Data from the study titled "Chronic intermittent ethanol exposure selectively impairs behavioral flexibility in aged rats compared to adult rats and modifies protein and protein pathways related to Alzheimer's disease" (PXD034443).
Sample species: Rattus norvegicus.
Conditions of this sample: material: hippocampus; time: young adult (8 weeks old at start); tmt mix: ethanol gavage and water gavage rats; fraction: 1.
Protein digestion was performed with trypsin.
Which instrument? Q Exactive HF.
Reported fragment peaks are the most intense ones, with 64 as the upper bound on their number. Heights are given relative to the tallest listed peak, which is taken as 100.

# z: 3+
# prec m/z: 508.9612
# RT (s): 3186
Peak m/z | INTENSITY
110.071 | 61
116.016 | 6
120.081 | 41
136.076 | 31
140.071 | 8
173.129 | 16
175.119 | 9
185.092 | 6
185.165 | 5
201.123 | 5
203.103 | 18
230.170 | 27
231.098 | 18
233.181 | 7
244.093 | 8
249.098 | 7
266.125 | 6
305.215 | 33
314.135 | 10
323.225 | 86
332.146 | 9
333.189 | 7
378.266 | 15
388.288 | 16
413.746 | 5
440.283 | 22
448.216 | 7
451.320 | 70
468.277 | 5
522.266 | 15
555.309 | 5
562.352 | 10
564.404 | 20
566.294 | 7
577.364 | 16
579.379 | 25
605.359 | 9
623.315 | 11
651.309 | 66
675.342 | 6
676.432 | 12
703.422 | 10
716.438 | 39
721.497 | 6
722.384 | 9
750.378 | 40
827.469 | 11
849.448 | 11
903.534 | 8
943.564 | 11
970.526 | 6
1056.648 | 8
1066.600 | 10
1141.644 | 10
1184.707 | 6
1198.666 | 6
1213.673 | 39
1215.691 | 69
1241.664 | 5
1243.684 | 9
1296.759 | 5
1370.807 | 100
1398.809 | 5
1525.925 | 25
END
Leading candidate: (tmtpro)-GC(cam)EVVVS(-h2o)GK(tmtpro) - 85%
Modified residues: a TMTpro tag on the N-terminus, carbamidomethylation on C2, dehydration on S7 and a TMTpro tag on K9
Calculated monoisotopic mass: 1523.8627 Da
Precursor error: -0.6 ppm
Measured neutral mass: 1523.862 Da
Stretches of unproven order: G1-C2, S7-G8
Assigned peaks:
m/z 305.215: whole tag
m/z 451.320: y1
m/z 522.266: b2
m/z 577.364: y3
m/z 623.315: a3
m/z 651.309: b3
m/z 676.432: y4
m/z 722.384: a4
m/z 750.378: b4
m/z 849.448: b5